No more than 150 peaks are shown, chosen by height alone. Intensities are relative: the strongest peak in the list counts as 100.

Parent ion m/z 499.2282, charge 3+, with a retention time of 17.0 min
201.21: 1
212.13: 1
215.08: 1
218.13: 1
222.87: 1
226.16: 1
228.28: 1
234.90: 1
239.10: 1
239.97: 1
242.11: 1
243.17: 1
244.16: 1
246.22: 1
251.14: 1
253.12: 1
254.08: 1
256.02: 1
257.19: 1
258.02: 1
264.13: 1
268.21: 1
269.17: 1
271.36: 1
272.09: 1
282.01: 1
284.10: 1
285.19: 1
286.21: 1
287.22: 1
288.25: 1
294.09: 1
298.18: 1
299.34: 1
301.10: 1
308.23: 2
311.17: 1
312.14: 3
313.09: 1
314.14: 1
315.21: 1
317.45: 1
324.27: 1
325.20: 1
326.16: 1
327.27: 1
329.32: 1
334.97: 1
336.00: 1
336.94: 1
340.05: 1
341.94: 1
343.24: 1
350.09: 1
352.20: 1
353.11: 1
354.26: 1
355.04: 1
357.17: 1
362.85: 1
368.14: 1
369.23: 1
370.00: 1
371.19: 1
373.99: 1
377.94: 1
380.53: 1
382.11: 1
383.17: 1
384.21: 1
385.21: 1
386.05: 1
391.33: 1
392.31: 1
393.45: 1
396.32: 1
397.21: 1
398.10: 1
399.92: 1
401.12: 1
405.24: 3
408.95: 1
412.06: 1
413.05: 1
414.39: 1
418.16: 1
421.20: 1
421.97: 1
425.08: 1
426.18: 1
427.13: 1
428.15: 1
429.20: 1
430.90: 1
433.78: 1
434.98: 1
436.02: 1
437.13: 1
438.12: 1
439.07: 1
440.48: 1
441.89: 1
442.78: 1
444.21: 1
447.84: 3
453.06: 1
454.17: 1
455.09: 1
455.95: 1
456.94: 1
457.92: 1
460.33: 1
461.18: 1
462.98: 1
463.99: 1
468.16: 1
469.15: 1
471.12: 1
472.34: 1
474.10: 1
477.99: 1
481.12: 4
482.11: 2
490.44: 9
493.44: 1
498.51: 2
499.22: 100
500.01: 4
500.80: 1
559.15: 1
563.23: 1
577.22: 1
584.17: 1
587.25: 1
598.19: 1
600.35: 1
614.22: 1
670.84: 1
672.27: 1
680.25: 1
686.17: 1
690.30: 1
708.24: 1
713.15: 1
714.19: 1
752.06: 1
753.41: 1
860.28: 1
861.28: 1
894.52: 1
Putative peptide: HMDAEEVTDHRR
Conf.: very likely, 90%
Modified residues: none | Theoretical neutral mass: 1494.6634 Da | Intensity explained: 2% | Bond coverage: 4 of 11 | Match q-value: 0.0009 | From protein: Polyketide synthase PksJ (pksJ, P40806) | Observed mass: 1494.663 Da | Order taken from the database: H1-M2, E6-R12
Matched peaks: 269.17 = b2 | 384.21 = b3 | 455.09 = b4 | 455.95 = b4 13C | 584.17 = b5

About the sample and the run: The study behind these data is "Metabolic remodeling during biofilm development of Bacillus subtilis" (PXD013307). Sample species: Bacillus subtilis subsp. subtilis NCIB 3610 = ATCC 6051 = DSM 10. The sample: strain: NCIB 3610; material: pellicle biofilm cells; time: 32 h. The proteins underwent trypsin digestion. MS/MS fragmentation: HCD. Fragment m/z values are accurate only to about 0.5.